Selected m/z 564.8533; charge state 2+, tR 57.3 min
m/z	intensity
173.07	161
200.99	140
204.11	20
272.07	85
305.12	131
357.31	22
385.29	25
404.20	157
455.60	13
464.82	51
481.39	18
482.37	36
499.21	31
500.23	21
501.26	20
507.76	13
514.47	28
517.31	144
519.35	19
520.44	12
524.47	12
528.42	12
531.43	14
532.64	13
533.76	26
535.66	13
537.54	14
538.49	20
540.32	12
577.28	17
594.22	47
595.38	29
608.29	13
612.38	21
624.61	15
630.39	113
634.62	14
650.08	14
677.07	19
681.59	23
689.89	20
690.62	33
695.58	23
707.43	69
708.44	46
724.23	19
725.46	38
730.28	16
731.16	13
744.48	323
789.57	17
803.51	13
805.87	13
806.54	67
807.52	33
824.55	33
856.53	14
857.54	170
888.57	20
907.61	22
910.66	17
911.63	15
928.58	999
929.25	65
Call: TVALNLLVTGK
Conf.: very high, 99%
Elemental formula: C51H93N13O15
Theoretical neutral mass: 1127.6914 Da
Precursor error: +0.6 ppm
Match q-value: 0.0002
Measured neutral mass: 1127.692 Da
Fragment annotation: 173.07 is a2 | 200.99 is b2 | 204.11 is y2 | 272.07 is b3 | 305.12 is y3 | 357.31 is a4 | 385.29 is b4 | 404.20 is y4 | 464.82 is y9(2+) | 482.37 is b5-NH3 | 499.21 is b5 | 514.47 is y10(2+) | 517.31 is y5 | 630.39 is y6 | 707.43 is b7-H2O | 725.46 is b7 | 744.48 is y7 | 806.54 is b8-H2O | 824.55 is b8 | 857.54 is y8 | 907.61 is b9-H2O | 928.58 is y9

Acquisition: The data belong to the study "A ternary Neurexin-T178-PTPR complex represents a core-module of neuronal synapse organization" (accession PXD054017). Species listed for the study: Mus musculus and Rattus norvegicus. Experimental condition: material: brain membrane fraction; treatment: affinity purification with anti-NRX1-3; method: Orbitrap Elite, CID top10. The digestion used trypsin. Frag. method: CID. Fragment m/z values are accurate only to about 0.5.